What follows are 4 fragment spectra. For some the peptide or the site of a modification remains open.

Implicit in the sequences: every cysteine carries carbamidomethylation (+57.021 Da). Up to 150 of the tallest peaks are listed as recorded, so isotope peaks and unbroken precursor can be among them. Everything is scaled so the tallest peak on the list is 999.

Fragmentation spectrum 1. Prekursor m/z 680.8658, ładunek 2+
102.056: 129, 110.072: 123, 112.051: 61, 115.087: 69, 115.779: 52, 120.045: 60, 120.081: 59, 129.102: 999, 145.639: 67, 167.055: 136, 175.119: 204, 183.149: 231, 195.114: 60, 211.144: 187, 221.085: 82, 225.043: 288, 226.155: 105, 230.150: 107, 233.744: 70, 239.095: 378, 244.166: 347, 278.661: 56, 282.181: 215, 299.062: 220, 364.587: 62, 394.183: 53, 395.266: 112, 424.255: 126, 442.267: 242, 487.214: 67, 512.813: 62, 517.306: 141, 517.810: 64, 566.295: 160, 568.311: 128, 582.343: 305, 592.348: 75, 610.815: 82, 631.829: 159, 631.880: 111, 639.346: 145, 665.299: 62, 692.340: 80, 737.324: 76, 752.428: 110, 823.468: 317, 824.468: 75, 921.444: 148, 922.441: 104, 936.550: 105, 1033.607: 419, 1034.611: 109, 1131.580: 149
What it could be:
* KTPLALAGS[Phospho]PTPK, 0.95
Formula: C58H102N15O20P | Matched intensity: 57% | Cleavages seen: 5 of 12 | Source protein: Protein Wiz (WIZ, O95785) | Location: 988-1000 | Taxon: Homo sapiens | Measured neutral mass: 1359.717 Da
Annotated peaks: y2 +PK 244.166 | y4 +PT 442.267 | y7 +AGS[Phospho] 737.324 | y9 +AL 921.444 | y11 +PL 1131.580 | y11^2 566.295 | b2 +KT 230.150 | y1-18 129.102 | y2-18 226.155 | y4-18 424.255 | y6-98 568.311 | y7-98 639.346 | y8-98 752.428 | y9-98 823.468 | y10-98 936.550 | y11-98 1033.607 | y11-98^2 517.306 | precursor-98^2 631.880 | internal PLA 282.181 | internal PLAL 395.266 | y11-98^2 M+1 517.810 | y9-98 M+1 824.468 | y9 M+1 922.441 | y11-98 M+1 1034.611

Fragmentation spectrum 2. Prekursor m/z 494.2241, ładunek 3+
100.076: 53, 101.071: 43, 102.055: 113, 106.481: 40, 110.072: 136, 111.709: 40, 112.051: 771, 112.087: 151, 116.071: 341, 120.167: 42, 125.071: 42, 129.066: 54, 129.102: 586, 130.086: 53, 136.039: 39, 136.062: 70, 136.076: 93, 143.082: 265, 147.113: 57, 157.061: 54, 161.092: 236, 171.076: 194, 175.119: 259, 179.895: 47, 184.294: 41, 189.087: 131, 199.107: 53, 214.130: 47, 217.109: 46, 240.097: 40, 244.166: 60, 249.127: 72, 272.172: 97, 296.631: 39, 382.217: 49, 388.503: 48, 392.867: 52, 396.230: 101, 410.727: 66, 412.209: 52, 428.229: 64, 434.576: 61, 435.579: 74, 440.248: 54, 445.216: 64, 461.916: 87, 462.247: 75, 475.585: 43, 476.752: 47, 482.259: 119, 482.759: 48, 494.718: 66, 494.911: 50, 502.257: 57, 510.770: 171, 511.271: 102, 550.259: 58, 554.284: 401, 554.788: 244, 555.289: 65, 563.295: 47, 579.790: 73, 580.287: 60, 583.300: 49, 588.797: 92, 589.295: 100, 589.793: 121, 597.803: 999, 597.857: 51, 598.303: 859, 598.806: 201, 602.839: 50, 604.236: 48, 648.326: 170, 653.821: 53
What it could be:
* STSSGHREISS[Phospho]PR, 0.65
* STSSGHREIS[Phospho]SPR, 0.30
These differ only in where the modification sits.
Source protein: Zinc finger CCCH-type antiviral protein 1 (ZC3HAV1, Q7Z2W4) | Location: 449-461 | Taxon: Homo sapiens | Measured neutral mass: 1479.650 Da
Annotated peaks (top candidate): y1 +R 175.119 | y2 +P 272.172 | b2 +ST 189.087 | y4-98 428.229 | y8-98^2 482.259 | y9-98^2 510.770 | y10-98^2 554.284 | y11-98^2 597.803 | y12-98^2 648.326 | b2-18 171.076 | a2 161.092 | Imm-E 102.055 | Imm-H 110.072 | Imm-R-17 112.087 | y8-98^2 M+1 482.759 | y9-98^2 M+1 511.271 | y10-98^2 M+1 554.788 | y10-98^2 M+2 555.289 | y11-98^2 M+1 598.303 | y11-98^2 M+2 598.806

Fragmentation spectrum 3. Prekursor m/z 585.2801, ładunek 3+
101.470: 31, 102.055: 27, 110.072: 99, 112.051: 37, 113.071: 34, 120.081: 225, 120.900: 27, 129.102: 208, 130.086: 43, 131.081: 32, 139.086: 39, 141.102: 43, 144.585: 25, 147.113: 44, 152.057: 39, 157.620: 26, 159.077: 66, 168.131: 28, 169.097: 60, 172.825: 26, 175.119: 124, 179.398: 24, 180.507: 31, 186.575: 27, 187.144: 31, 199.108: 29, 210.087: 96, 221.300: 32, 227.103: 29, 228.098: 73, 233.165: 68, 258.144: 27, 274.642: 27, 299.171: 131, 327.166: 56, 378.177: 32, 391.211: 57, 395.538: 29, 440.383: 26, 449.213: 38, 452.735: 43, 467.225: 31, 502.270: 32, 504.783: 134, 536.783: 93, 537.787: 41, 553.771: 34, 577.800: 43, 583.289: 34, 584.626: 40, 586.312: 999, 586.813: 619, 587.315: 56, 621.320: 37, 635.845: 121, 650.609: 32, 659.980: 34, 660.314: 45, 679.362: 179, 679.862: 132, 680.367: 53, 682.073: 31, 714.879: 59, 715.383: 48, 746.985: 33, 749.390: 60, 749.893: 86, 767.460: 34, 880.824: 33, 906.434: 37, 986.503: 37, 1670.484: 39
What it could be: unidentified
Measured neutral mass: 1752.818 Da

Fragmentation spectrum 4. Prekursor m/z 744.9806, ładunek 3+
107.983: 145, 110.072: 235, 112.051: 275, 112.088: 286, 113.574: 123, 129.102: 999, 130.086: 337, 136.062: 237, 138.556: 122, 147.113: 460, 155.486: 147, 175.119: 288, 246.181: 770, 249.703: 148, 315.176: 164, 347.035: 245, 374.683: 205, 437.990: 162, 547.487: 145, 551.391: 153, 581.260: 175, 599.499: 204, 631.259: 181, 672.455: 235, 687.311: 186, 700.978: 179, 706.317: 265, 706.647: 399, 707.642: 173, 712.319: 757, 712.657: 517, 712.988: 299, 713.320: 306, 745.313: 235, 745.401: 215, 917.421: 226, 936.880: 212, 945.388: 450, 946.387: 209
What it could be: no reliable match
Measured neutral mass: 2231.920 Da

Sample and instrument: The sample was obtained from Homo sapiens. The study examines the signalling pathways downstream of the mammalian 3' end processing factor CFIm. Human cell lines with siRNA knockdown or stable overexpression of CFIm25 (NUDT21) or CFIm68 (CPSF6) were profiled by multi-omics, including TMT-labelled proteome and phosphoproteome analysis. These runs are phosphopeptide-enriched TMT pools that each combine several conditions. Spectra from Q Exactive HF.